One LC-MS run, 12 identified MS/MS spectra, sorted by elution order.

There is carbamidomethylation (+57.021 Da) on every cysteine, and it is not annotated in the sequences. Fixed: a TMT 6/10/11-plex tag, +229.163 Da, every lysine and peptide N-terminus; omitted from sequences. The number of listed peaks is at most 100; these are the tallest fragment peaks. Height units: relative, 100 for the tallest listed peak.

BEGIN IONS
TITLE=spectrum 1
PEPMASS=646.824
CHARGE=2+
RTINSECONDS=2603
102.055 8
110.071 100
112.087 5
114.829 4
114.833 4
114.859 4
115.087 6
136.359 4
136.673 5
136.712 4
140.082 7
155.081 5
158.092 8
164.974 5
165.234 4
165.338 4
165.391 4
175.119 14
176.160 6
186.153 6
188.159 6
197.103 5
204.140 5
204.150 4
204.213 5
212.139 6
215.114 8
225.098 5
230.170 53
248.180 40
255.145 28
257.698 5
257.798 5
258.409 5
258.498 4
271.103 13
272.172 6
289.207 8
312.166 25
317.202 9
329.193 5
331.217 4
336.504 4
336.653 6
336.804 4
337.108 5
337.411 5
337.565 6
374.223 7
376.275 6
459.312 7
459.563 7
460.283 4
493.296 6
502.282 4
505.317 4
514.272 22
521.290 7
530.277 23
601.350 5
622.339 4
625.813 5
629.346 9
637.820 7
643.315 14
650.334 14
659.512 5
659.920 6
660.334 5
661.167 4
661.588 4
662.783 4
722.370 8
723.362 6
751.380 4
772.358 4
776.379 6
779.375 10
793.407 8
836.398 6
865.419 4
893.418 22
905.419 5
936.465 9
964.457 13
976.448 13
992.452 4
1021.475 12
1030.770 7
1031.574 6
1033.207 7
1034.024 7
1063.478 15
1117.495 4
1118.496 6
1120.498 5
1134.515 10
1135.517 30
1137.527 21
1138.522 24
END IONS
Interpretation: SGFEEGGAGPR
Conf.: very strong
Backbone bonds with an ion: 10 of 10
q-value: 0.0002
Source protein: GRB10-interacting GYF protein 1 (Gigyf1, Q99MR1)
Explained peaks:
* 102.06 = imm(E)
* 112.09 = imm(R-NH3)
* 158.09 = y1-NH3
* 175.12 = y1
* 230.17 = intact tag
* 255.15 = y2-NH3
* 272.17 = y2
* 289.21 = a1
* 312.17 = y3-NH3
* 317.20 = b1
* 329.19 = y3
* 374.22 = b2
* 493.30 = a3
* 514.27 = y6
* 521.29 = b3
* 622.34 = a4
* 637.82 = prec-H2O²⁺
* 643.32 = y7
* 650.33 = b4
* 751.38 = a5
* 772.36 = y8
* 779.38 = b5
* 836.40 = b6
* 865.42 = a7
* 893.42 = b7
* 936.47 = a8
* 964.46 = b8
* 976.45 = y10
* 1021.48 = b9

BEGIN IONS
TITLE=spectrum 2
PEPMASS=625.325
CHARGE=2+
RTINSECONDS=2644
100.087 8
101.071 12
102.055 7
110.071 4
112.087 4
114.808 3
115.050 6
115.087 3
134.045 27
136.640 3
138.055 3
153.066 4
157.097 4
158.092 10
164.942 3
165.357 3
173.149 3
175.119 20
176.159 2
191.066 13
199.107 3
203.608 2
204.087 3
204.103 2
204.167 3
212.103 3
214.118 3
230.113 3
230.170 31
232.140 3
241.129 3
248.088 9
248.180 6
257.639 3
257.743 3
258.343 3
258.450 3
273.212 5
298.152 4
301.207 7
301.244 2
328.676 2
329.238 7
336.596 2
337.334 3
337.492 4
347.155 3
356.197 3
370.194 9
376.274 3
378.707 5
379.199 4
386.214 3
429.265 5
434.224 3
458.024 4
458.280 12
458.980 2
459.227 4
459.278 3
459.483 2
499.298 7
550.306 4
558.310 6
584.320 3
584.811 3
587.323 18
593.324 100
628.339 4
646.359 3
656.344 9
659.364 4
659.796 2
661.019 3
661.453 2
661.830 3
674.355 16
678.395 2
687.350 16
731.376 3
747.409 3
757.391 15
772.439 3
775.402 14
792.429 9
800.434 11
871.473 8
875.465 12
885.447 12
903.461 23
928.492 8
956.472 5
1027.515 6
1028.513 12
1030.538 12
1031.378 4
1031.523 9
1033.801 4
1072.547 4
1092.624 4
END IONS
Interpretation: AQEELAGM[Oxidation]R
Conf.: strong
Backbone bonds with an ion: 8 of 8
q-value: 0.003
Source protein: Ankycorbin (Rai14, Q9EP71)
Explained peaks:
* 101.07 = imm(Q)
* 102.06 = imm(E)
* 112.09 = imm(R-NH3)
* 158.09 = y1-NH3
* 175.12 = y1
* 230.17 = intact tag
* 273.21 = a1
* 301.21 = b1
* 386.21 = y4-CH4SO
* 429.27 = b2
* 499.30 = y5-CH4SO
* 558.31 = b3
* 593.32 = prec-CH4SO²⁺
* 628.34 = y6-CH4SO
* 687.35 = b4
* 772.44 = a5
* 800.43 = b5
* 871.47 = b6
* 885.45 = y8-CH4SO
* 928.49 = b7

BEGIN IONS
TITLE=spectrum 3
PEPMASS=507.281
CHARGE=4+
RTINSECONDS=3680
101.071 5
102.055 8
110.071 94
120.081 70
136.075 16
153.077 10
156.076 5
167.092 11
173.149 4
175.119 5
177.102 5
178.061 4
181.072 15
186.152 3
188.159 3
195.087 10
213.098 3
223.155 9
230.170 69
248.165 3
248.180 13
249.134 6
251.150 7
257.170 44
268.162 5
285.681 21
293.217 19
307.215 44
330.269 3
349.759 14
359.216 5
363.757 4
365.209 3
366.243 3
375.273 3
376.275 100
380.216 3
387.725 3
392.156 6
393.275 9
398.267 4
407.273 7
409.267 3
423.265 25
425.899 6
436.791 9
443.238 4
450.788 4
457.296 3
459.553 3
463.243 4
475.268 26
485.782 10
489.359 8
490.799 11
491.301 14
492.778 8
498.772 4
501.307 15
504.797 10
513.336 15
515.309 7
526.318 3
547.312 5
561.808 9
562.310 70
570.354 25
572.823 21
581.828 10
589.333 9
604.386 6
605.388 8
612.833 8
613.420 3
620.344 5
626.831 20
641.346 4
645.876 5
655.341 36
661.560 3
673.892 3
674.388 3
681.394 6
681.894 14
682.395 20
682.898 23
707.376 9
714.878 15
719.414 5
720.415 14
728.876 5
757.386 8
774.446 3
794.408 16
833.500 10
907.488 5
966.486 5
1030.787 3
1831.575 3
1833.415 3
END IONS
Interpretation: SKGNYDEGFGHK
Conf.: very strong
Backbone bonds with an ion: 9 of 11
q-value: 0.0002
Explained peaks:
* 102.06 = imm(E)
* 110.07 = imm(H)
* 120.08 = imm(F)
* 136.08 = imm(Y)
* 167.09 = internal GH-CO
* 195.09 = internal GH
* 230.17 = intact tag
* 257.17 = y2²⁺
* 285.68 = y3²⁺
* 359.22 = y4²⁺
* 366.24 = b3²⁺
* 376.28 = y1
* 387.73 = y5²⁺
* 423.27 = b4²⁺
* 443.24 = y6-H2O²⁺
* 504.80 = b5²⁺
* 513.34 = y2
* 562.31 = b6²⁺
* 570.35 = y3
* 626.83 = b7²⁺
* 655.34 = b8²⁺
* 728.88 = b9²⁺
* 757.39 = b10²⁺
* 774.45 = y5

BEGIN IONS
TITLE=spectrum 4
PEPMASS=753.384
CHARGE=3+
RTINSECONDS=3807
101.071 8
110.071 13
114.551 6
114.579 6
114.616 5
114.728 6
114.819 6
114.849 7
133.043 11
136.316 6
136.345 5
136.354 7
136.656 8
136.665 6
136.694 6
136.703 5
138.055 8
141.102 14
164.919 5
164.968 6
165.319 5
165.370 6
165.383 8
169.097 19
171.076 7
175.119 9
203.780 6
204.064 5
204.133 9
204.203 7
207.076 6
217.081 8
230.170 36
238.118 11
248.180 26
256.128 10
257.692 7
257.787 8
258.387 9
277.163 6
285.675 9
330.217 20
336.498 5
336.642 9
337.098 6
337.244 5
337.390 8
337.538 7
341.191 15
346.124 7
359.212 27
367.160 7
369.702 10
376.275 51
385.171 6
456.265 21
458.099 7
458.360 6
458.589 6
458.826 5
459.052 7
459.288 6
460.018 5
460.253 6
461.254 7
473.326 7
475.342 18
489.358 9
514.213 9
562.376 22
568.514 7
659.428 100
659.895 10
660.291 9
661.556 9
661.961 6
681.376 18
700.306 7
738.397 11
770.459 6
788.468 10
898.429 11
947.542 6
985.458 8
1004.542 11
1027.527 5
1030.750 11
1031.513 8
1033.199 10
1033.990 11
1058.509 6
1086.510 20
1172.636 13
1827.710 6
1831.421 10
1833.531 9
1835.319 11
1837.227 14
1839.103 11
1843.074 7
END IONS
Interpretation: EPPQGCSTPASEEPSVK
Conf.: very strong
Backbone bonds with an ion: 13 of 16
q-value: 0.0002
Explained peaks:
* 101.07 = imm(Q)
* 133.04 = imm(C(cam))
* 230.17 = intact tag
* 238.12 = internal PAS-H2O
* 256.13 = internal PAS
* 330.22 = y4²⁺
* 346.12 = internal SEE
* 359.21 = b1
* 376.28 = y1
* 385.17 = internal PASE
* 456.27 = b2
* 475.34 = y2
* 514.21 = internal PASEE
* 562.38 = y3
* 659.43 = y4
* 681.38 = b4
* 738.40 = b5
* 770.46 = y5-H2O
* 788.47 = y5
* 898.43 = b6
* 985.46 = b7
* 1004.54 = y7
* 1058.51 = a8
* 1086.51 = b8
* 1172.64 = y9

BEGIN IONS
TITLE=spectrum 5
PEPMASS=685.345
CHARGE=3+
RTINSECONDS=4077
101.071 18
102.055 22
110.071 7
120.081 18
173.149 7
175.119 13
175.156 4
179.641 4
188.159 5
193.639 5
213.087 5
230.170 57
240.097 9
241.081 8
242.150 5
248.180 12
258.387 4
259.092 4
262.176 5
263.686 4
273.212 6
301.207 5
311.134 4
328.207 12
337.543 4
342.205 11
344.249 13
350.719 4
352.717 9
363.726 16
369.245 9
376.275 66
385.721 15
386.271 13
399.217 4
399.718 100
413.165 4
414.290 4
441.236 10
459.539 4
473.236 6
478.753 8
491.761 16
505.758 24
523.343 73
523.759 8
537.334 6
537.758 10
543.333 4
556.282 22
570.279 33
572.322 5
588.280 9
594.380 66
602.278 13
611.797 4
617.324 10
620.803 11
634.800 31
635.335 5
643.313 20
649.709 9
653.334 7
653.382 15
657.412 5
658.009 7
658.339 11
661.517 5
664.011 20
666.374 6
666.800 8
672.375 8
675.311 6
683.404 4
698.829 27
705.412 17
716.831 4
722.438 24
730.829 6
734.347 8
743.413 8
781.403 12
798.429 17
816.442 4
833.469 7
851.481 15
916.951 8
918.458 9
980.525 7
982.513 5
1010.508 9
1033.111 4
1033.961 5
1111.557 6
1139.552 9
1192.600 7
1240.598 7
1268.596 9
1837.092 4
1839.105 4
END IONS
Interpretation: RPAEDM[Oxidation]EEEQAFK
Conf.: very strong
Backbone bonds with an ion: 10 of 12
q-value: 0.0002
Source protein: Heterogeneous nuclear ribonucleoprotein K (Hnrnpk, P61979)
Explained peaks:
* 101.07 = imm(Q)
* 102.06 = imm(E)
* 120.08 = imm(F)
* 193.64 = b1²⁺
* 230.17 = intact tag
* 241.08 = internal EE-H2O
* 259.09 = internal EE
* 262.18 = y2²⁺
* 342.21 = b4²⁺
* 376.28 = y1
* 386.27 = b1
* 399.72 = b5²⁺
* 413.17 = internal PAED
* 473.24 = b6²⁺
* 523.34 = y2
* 537.33 = b3-NH3
* 537.76 = b7²⁺
* 594.38 = y3
* 602.28 = b8²⁺
* 664.01 = prec-CH4SO³⁺
* 666.37 = b4-NH3
* 666.80 = b9²⁺
* 683.40 = b4
* 705.41 = y4-NH3
* 722.44 = y4
* 730.83 = b10²⁺
* 781.40 = b5-NH3
* 798.43 = b5
* 833.47 = y5-H2O
* 851.48 = y5
* 980.53 = y6
* 1010.51 = b7-CH4SO
* 1139.55 = b8-CH4SO
* 1192.60 = y8-CH4SO
* 1268.60 = b9-CH4SO

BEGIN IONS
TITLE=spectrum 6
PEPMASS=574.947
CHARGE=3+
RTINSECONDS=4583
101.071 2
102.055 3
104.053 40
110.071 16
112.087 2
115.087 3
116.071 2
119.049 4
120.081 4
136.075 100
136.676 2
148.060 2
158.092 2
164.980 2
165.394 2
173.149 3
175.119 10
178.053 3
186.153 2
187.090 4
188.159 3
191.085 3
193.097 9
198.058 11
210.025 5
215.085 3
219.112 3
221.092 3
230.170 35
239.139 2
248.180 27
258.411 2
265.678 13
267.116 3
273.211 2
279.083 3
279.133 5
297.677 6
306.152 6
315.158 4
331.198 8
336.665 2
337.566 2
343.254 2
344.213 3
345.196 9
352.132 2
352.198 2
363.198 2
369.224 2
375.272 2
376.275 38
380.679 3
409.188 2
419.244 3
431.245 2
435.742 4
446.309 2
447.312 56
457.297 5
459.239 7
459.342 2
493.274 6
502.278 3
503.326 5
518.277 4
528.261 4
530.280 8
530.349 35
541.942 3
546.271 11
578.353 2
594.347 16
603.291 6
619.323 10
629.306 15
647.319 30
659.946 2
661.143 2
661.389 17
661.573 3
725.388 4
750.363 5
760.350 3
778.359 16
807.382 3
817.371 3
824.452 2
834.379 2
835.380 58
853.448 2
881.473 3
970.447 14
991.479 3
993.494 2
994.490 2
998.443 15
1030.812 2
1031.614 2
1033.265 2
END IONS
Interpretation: DNSTMGYMM[Oxidation]AK
Conf.: strong
Backbone bonds with an ion: 10 of 10
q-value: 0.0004
Source protein: Heat shock protein HSP 90-beta (Hsp90ab1, P11499)
Explained peaks:
* 104.05 = imm(M)
* 136.08 = imm(Y)
* 193.10 = internal GY-CO
* 221.09 = internal GY
* 230.17 = intact tag
* 265.68 = y3-CH4SO²⁺
* 279.08 = internal MM[Oxidation]
* 297.68 = y3²⁺
* 331.20 = y4-CH4SO²⁺
* 345.20 = b1
* 352.13 = internal MGY
* 363.20 = y4²⁺
* 376.28 = y1
* 431.25 = a2
* 447.31 = y2
* 459.24 = b2
* 518.28 = a3
* 528.26 = b3-H2O
* 530.35 = y3-CH4SO
* 546.27 = b3
* 594.35 = y3
* 619.32 = a4
* 629.31 = b4-H2O
* 647.32 = b4
* 661.39 = y4-CH4SO
* 725.39 = y4
* 750.36 = a5
* 760.35 = b5-H2O
* 778.36 = b5
* 807.38 = a6
* 817.37 = b6-H2O
* 824.45 = y5-CH4SO
* 835.38 = b6
* 881.47 = y6-CH4SO
* 970.45 = a7
* 998.44 = b7

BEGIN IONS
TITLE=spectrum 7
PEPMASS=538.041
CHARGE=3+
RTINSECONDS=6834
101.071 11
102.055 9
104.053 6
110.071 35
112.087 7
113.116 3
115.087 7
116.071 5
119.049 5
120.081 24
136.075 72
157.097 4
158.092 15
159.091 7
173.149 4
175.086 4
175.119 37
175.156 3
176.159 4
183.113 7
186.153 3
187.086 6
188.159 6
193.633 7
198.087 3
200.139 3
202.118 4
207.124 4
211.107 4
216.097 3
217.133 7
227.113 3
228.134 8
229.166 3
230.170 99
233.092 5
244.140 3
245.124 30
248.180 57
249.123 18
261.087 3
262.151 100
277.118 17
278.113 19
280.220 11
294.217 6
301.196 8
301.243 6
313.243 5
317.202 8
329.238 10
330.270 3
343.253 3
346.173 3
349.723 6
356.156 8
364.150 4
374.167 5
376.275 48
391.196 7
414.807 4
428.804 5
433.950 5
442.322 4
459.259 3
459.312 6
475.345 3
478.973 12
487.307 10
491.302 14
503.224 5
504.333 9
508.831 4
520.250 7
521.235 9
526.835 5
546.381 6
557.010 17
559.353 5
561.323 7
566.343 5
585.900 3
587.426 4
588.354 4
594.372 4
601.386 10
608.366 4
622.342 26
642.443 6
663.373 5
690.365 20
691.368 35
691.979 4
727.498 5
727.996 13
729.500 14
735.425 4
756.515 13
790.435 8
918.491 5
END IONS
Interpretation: VLGKPLGLK
Conf.: strong
Backbone bonds with an ion: 5 of 8
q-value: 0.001
Source protein: Probable ATP-dependent RNA helicase DDX49 (Ddx49, Q4FZF3)
Explained peaks:
* 230.17 = intact tag
* 301.24 = a1
* 329.24 = b1
* 376.28 = y1
* 428.80 = b4²⁺
* 442.32 = b2
* 546.38 = y3
* 585.90 = y7²⁺
* 642.44 = y8²⁺
* 756.52 = y5

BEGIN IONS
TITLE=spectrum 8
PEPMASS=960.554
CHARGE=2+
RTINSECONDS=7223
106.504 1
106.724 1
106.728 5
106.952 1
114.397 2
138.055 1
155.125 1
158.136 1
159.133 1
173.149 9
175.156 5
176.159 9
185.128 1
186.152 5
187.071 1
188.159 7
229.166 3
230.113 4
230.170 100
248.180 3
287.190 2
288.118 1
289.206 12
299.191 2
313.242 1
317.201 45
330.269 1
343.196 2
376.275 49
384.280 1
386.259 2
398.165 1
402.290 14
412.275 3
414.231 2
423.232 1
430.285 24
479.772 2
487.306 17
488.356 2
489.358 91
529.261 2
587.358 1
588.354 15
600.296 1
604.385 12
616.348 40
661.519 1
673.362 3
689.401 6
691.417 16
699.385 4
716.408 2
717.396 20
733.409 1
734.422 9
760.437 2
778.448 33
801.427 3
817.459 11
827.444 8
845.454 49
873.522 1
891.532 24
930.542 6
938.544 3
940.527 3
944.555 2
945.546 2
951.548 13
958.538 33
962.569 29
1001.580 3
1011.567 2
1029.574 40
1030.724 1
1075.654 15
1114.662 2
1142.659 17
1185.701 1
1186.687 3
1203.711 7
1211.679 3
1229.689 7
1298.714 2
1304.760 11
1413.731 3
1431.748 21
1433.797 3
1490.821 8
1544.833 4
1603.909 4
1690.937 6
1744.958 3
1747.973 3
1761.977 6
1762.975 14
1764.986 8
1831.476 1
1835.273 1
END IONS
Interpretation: SLGETQLALSSDLK
Conf.: very strong
Backbone bonds with an ion: 13 of 13
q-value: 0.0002
Source protein: Cytoskeleton-associated protein 4 (Ckap4, Q8BMK4)
Explained peaks:
* 185.13 = internal LA
* 187.07 = internal GE
* 230.11 = internal TQ
* 230.17 = intact tag
* 288.12 = internal GET
* 289.21 = a1
* 317.20 = b1
* 343.20 = internal TQL
* 376.28 = y1
* 402.29 = a2
* 412.28 = b2-H2O
* 414.23 = internal TQLA
* 430.29 = b2
* 487.31 = b3
* 489.36 = y2
* 587.36 = y3-NH3
* 588.35 = a4
* 604.39 = y3
* 616.35 = b4
* 689.40 = a5
* 691.42 = y4
* 699.39 = b5-H2O
* 717.40 = b5
* 760.44 = y5-H2O
* 778.45 = y5
* 817.46 = a6
* 827.44 = b6-H2O
* 845.45 = b6
* 873.52 = y6-H2O
* 891.53 = y6
* 930.54 = a7
* 940.53 = b7-H2O
* 944.56 = y7-H2O
* 945.55 = y7-NH3
* 951.55 = prec-H2O²⁺
* 958.54 = b7
* 962.57 = y7
* 1001.58 = a8
* 1011.57 = b8-H2O
* 1029.57 = b8
* 1075.65 = y8
* 1114.66 = a9
* 1142.66 = b9
* 1185.70 = y9-H2O
* 1186.69 = y9-NH3
* 1203.71 = y9
* 1211.68 = b10-H2O
* 1229.69 = b10
* 1298.71 = b11-H2O
* 1304.76 = y10
* 1413.73 = b12-H2O
* 1431.75 = b12
* 1433.80 = y11
* 1490.82 = y12
* 1544.83 = b13
* 1603.91 = y13

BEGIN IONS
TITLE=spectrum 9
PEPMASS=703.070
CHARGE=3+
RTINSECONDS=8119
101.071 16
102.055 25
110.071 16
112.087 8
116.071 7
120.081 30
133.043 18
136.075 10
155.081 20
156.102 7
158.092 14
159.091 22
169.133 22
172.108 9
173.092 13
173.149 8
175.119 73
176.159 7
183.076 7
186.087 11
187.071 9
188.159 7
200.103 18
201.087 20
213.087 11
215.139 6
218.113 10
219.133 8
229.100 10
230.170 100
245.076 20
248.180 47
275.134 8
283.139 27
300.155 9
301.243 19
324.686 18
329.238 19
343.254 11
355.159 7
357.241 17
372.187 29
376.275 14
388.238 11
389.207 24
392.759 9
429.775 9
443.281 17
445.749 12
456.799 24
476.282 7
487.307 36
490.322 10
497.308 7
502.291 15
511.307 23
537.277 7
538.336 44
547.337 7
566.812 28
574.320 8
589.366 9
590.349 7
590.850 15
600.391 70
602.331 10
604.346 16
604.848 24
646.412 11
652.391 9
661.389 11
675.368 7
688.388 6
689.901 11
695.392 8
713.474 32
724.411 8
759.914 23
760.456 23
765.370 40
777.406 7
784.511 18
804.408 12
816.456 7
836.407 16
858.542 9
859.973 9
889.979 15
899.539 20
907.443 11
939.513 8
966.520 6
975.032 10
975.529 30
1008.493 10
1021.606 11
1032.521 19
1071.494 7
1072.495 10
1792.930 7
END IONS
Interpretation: VNMTELDKEISTLR
Conf.: strong
Backbone bonds with an ion: 11 of 13
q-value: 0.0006
Source protein: Disheveled-associated activator of morphogenesis 1 (Daam1, Q8BPM0)
Explained peaks:
* 102.06 = imm(E)
* 112.09 = imm(R-NH3)
* 158.09 = y1-NH3
* 175.12 = y1
* 230.17 = intact tag
* 301.24 = a1
* 329.24 = b1
* 443.28 = b2
* 476.28 = y4
* 538.34 = y7²⁺
* 574.32 = b3
* 589.37 = y5
* 652.39 = y9²⁺
* 675.37 = b4
* 695.39 = b8²⁺
* 759.91 = b9²⁺
* 804.41 = b5
* 816.46 = b10²⁺
* 859.97 = b11²⁺
* 889.98 = y13²⁺
* 1032.52 = b7
Likely interfering peptide: SAVLLADEATAAPMFTNR [z=3] - b2 388.24, b3 487.31, y4 537.28, b4 600.39, b5 713.47, y6 765.37, b6 784.51, y7 836.41, b7 899.54, y8 907.44, y9 1008.49

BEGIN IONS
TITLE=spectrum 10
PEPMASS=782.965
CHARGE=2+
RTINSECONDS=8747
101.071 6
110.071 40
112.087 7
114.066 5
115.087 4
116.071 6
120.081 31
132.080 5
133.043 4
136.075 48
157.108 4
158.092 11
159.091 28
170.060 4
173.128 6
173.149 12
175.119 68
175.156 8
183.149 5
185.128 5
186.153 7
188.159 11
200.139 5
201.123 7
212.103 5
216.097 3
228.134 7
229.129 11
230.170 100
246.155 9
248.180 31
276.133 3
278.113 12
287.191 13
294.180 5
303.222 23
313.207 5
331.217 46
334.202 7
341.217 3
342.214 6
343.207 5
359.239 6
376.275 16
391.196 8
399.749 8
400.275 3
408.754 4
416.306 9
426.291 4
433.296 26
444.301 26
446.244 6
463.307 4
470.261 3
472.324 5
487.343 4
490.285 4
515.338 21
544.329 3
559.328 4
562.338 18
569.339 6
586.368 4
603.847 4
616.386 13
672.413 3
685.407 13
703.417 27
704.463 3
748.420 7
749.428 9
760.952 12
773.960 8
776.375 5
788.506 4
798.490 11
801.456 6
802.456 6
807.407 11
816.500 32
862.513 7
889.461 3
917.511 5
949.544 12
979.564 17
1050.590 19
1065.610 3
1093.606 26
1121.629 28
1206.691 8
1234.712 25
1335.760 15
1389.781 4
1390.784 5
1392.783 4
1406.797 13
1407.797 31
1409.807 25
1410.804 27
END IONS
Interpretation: TLATSLYNLLAR
Conf.: very strong
Backbone bonds with an ion: 11 of 11
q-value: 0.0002
Explained peaks:
* 112.09 = imm(R-NH3)
* 136.08 = imm(Y)
* 157.11 = y1-H2O
* 158.09 = y1-NH3
* 173.13 = internal SL-CO
* 175.12 = y1
* 185.13 = internal LA
* 200.14 = internal NL-CO
* 201.12 = internal SL
* 228.13 = internal NL
* 229.13 = y2-NH3
* 230.17 = intact tag
* 246.16 = y2
* 278.11 = internal YN
* 303.22 = a1
* 331.22 = b1
* 341.22 = internal NLL
* 342.21 = y3-NH3
* 359.24 = y3
* 391.20 = internal LYN
* 416.31 = a2
* 426.29 = b2-H2O
* 444.30 = b2
* 472.32 = y4
* 487.34 = a3
* 515.34 = b3
* 569.34 = y5-NH3
* 586.37 = y5
* 616.39 = b4
* 685.41 = b5-H2O
* 703.42 = b5
* 749.43 = y6
* 773.96 = prec-H2O²⁺
* 788.51 = a6
* 798.49 = b6-H2O
* 816.50 = b6
* 862.51 = y7
* 949.54 = y8
* 979.56 = b7
* 1050.59 = y9
* 1065.61 = a8
* 1093.61 = b8
* 1121.63 = y10
* 1206.69 = b9
* 1234.71 = y11

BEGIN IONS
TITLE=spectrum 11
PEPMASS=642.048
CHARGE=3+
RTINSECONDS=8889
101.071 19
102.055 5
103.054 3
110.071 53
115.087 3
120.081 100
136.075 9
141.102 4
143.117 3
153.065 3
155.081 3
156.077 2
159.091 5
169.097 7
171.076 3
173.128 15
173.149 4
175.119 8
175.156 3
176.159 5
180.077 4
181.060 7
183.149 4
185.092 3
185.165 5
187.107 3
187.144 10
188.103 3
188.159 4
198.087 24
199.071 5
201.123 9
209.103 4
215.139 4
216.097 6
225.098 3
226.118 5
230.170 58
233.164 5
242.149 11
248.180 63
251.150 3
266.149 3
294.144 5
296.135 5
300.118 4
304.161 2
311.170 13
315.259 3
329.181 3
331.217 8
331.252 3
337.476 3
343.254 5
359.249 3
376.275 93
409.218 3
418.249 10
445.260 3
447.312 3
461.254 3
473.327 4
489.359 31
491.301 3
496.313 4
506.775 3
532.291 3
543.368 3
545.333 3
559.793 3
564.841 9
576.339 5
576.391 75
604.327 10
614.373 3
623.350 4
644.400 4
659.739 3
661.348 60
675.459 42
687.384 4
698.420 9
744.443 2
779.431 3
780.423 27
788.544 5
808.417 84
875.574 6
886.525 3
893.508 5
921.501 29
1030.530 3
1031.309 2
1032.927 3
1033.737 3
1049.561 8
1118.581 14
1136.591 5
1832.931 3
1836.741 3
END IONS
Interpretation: TSWGFLQSLVSIK
Conf.: very strong
Backbone bonds with an ion: 12 of 12
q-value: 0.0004
Source protein: Zinc finger protein 281 (Znf281, Q99LI5)
Explained peaks:
* 101.07 = imm(Q)
* 120.08 = imm(F)
* 159.09 = imm(W)
* 169.10 = internal VS-H2O
* 173.13 = internal SL-CO
* 187.11 = internal VS
* 188.10 = internal QS-CO
* 198.09 = internal QS-H2O
* 201.12 = internal SL
* 216.10 = internal QS
* 230.17 = intact tag
* 242.15 = internal LQ
* 311.17 = internal LQS-H2O
* 329.18 = internal LQS
* 331.22 = b1
* 359.25 = y1-NH3
* 376.28 = y1
* 418.25 = b2
* 489.36 = y2
* 576.39 = y3
* 604.33 = b3
* 661.35 = b4
* 675.46 = y4
* 780.42 = a5
* 788.54 = y5
* 808.42 = b5
* 875.57 = y6
* 893.51 = a6
* 921.50 = b6
* 1049.56 = b7
* 1118.58 = b8-H2O
* 1136.59 = b8

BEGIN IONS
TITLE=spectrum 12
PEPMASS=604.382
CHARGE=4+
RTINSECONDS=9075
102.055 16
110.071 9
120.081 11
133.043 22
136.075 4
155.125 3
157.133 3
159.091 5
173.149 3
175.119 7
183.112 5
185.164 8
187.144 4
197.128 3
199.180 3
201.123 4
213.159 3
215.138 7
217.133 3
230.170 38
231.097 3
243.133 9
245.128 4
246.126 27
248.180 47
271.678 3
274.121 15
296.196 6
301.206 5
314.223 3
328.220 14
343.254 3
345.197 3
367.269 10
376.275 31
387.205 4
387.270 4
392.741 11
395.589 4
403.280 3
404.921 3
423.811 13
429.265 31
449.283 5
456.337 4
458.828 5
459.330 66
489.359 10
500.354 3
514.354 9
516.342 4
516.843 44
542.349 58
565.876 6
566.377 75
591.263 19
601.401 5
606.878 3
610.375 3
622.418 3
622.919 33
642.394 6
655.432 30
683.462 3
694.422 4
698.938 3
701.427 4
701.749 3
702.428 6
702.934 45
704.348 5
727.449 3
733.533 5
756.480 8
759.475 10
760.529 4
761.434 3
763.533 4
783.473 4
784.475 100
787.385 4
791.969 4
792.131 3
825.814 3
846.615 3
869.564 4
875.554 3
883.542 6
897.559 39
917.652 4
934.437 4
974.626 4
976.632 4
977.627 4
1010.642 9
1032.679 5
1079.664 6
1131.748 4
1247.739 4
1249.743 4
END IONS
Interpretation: AQIIELLCIVDALKK
Conf.: very strong
Backbone bonds with an ion: 14 of 14
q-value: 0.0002
Source protein: CD2-associated protein (Cd2ap, Q9JLQ0)
Explained peaks:
* 102.06 = imm(E)
* 133.04 = imm(C(cam))
* 185.16 = internal IV-CO
* 213.16 = internal IV
* 215.14 = internal IE-CO
* 230.17 = intact tag
* 243.13 = internal IE
* 246.13 = internal LC-CO
* 274.12 = internal LC
* 301.21 = b1
* 367.27 = y2²⁺
* 376.28 = y1
* 387.21 = internal LLC
* 423.81 = y3²⁺
* 429.27 = b2
* 459.33 = y4²⁺
* 514.35 = a3
* 516.84 = y5²⁺
* 542.35 = b3
* 566.38 = y6²⁺
* 622.92 = y7²⁺
* 655.43 = b4
* 694.42 = y8-NH3²⁺
* 702.93 = y8²⁺
* 733.53 = y2
* 756.48 = a5
* 759.48 = y9²⁺
* 784.48 = b5
* 846.62 = y3
* 869.56 = a6
* 897.56 = b6
* 917.65 = y4
* 1010.64 = b7
* 1032.68 = y5
* 1131.75 = y6

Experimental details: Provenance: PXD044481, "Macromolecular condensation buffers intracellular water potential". The specimen is from Mus musculus. Sample conditions: material: primary lung fibroblasts; tmt channels: control, hypoosmotic, hyperosmotic, low temperature, high temperature (duplicates) mixed in one run. Proteolytic enzyme: trypsin. Fragmentation was carried out by HCD, with Q Exactive as the instrument.